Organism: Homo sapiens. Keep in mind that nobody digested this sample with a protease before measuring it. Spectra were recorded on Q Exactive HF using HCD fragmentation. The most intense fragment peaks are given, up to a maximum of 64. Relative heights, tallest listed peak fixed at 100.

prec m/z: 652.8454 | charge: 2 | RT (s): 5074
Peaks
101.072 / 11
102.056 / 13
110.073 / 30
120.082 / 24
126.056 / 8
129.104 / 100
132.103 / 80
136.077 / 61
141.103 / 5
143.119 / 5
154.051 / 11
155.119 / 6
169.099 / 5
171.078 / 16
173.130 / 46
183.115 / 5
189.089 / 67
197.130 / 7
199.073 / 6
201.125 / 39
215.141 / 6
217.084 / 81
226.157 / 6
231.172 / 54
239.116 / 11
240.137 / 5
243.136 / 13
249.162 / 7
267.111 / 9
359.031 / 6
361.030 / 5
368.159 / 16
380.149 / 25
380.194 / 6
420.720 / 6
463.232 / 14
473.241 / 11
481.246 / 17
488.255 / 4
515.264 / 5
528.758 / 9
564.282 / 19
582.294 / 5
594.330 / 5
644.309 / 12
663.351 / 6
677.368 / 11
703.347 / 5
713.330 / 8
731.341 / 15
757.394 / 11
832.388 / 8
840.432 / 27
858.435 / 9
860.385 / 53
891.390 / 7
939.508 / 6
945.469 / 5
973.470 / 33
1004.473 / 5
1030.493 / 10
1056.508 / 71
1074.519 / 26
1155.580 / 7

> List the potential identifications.
SEYITHEITVL, probability 99%

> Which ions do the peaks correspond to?
102.056 -> immonium E, 110.073 -> immonium H, 132.103 -> y(1), 136.077 -> immonium Y, 173.130 -> internal TV-CO, 183.115 -> internal TV-H2O, 189.089 -> a(2), 197.130 -> internal IT-H2O, 199.073 -> b(2)-H2O, 201.125 -> internal TV, 215.141 -> internal IT, 217.084 -> b(2), 231.172 -> y(2), 239.116 -> internal TH, 243.136 -> internal EI, 267.111 -> internal HE, 368.159 -> internal THE, 380.149 -> b(3), 380.194 -> internal HEI, 481.246 -> internal ITHE, 515.264 -> internal YITH, 528.758 -> b(9)-H2O(2+), 703.347 -> a(6), 713.330 -> b(6)-H2O, 731.341 -> b(6), 832.388 -> a(7), 860.385 -> b(7), 945.469 -> a(8), 973.470 -> b(8), 1056.508 -> b(9)-H2O, 1074.519 -> b(9), 1155.580 -> b(10)-H2O

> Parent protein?
Mitotic checkpoint serine/threonine-protein kinase BUB1 beta (BUB1B, O60566), residues 851 to 861.

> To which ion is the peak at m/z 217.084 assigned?
Peak at m/z 217.084, assigned b(2): the first 2 residues (SE), charge 1+.